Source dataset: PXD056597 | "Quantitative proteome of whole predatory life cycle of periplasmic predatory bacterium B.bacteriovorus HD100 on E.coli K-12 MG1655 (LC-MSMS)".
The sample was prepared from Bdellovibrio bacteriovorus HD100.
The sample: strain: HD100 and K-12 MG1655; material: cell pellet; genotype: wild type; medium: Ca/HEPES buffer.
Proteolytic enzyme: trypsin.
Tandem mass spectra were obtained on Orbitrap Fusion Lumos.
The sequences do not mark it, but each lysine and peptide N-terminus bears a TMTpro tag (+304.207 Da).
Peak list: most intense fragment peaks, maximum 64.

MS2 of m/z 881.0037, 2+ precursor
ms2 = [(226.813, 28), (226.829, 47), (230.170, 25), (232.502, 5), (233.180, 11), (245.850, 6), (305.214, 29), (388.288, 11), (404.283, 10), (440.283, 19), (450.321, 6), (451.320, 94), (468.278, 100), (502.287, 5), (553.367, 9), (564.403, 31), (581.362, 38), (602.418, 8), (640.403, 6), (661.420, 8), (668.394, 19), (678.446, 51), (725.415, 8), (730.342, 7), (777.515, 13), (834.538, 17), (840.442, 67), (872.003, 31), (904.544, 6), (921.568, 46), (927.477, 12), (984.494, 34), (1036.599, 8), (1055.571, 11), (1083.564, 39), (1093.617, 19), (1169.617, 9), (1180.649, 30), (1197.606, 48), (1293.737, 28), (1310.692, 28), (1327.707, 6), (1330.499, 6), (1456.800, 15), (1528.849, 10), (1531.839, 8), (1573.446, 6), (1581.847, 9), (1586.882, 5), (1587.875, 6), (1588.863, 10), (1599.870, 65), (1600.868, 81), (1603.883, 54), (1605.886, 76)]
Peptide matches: {"YLSGDSGVNIK": "secure"}
PTMs: only the fixed ones; Molecular formula: C66[13C]14H131N15[15N]4O24; Calculated monoisotopic mass: 1759.9965 Da; Cleavages seen: 10 of 10; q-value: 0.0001; Taxon: Bdellovibrio bacteriovorus; Measured neutral mass: 1759.993 Da; Residues whose order the peaks leave open: none
Interpreted peaks: 468.278 is b1, 451.320 is y1, 840.442 is b5, 678.446 is y3, 1197.606 is b9, 921.568 is y6, 1083.564 is b8, 581.362 is b2, 984.494 is b7, 872.003 is precursor-H2O^2+, 564.403 is y2, 1180.649 is y9, 305.214 is cleaved tag, 1310.692 is b10, 1293.737 is y10, 1093.617 is y8, 668.394 is b3, 440.283 is a1, 834.538 is y5, 777.515 is y4, 927.477 is b6, 1055.571 is a8, 553.367 is a2, 1169.617 is a9, 725.415 is b4, 1036.599 is y7, 661.420 is y3-NH3, 904.544 is y6-NH3, 640.403 is a3